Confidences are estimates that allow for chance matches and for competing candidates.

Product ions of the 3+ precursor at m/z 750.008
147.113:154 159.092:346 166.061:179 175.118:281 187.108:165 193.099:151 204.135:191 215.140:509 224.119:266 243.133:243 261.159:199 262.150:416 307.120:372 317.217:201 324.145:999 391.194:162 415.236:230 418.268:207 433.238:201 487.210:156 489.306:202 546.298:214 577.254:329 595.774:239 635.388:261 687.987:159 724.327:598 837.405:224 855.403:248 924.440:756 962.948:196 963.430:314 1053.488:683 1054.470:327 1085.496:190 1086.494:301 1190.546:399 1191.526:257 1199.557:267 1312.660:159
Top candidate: WHYNEQSLHESLFGEESR - high, 99%
Intensity explained: 50%
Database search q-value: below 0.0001
Species: Homo sapiens
Assignments: Imm-W = 159.092; y1 = 175.118; internal LF = 261.159; y2 = 262.150; b2 = 324.145; y3 = 391.194; b3 = 487.210; y5 = 577.254; y10 2+ = 595.774; y6 = 724.327; y7 = 837.405; y8 = 924.440; y16 2+ = 962.948; y9 = 1053.488; y10 = 1190.546

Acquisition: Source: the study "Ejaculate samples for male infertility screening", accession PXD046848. Sample source (organism): Homo sapiens. Sample details: material: whole ejaculate; clinical group: healthy normozoospermic fertile. Digestion was done with trypsin. The instrument used was Q Exactive HF.